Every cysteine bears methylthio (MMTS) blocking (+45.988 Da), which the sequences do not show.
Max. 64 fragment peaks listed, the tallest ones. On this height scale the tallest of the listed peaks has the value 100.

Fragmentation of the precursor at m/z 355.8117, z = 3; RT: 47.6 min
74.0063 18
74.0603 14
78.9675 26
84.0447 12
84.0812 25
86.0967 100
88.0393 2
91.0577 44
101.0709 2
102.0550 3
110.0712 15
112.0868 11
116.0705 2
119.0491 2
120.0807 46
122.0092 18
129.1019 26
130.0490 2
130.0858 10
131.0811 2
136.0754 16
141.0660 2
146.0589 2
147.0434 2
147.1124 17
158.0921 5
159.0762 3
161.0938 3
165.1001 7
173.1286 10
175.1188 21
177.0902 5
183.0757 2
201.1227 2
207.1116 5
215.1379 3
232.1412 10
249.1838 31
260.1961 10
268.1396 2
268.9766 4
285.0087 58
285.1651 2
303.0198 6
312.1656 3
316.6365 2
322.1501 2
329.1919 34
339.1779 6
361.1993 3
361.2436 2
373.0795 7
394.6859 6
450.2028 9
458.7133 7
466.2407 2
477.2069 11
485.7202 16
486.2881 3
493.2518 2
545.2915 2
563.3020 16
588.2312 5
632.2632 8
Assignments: imm(Q-NH3) = 84.0447, imm(Q) = 101.0709, imm(R-NH3) = 112.0868, a1 = 122.0092, y1-NH3 = 158.0921, y3++ = 165.1001, y1 = 175.1188, y2 = 232.1412, y3-NH3 = 312.1656, y6++ = 316.6365, y3 = 329.1919, y7++ = 394.6859, y8-NH3++ = 450.2028, y8++ = 458.7133, b5 = 588.2312, y6 = 632.2632
Assignment: CQRPGCPGR (confidence 0.99)
Modified residues: only the fixed ones
Molecular formula: C39H68N16O11S4
Mass error: -0.3 ppm
Bond coverage: 7 of 8
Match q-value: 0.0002
Source protein: Eukaryotic translation initiation factor 2 subunit gamma (GCD11, P32481)
Residues: 174-182
Organism: Saccharomyces cerevisiae
Stretches of unproven order: P4-G5

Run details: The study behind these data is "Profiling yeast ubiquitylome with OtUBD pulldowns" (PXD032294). The analysed material came from Saccharomyces cerevisiae. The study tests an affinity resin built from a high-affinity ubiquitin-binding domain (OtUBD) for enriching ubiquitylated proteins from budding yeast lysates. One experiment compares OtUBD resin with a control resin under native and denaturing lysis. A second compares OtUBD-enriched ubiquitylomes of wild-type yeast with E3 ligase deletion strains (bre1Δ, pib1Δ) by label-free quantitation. The sample: material: whole cell lysate, affinity pulldown eluate; medium: YPD; time: mid-exponential phase. Protein cleavage by trypsin. Tandem mass spectra were obtained on Q Exactive.